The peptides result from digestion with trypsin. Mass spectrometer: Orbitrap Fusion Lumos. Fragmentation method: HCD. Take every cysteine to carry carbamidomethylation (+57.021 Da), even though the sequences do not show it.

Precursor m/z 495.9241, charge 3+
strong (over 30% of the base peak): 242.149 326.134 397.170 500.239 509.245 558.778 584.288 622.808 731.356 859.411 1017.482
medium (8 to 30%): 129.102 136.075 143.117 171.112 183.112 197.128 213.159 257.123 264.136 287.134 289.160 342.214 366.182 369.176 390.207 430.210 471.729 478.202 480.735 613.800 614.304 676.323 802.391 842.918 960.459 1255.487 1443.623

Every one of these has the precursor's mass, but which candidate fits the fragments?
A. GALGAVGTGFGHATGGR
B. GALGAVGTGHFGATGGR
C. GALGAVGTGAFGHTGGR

C

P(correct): 99%
Explained peaks: 143.12 int(LG-CO) | 171.11 int(LG) | 242.15 b3 | 264.14 y5^2+ | 287.13 int(GTGA) | 289.16 y3 | 366.18 y7^2+ | 390.21 y4 | 430.21 y9^2+ | 471.73 y10-H2O^2+ | 480.74 y10^2+ | 500.24 y11-H2O^2+ | 509.25 y11^2+ | 558.78 y12^2+ | 584.29 y6 | 613.80 y14-H2O^2+ | 614.30 y14-H2O^2+ M+1 | 622.81 y14^2+ | 731.36 y7 | 802.39 y8 | 859.41 y9 | 960.46 y10 | 1017.48 y11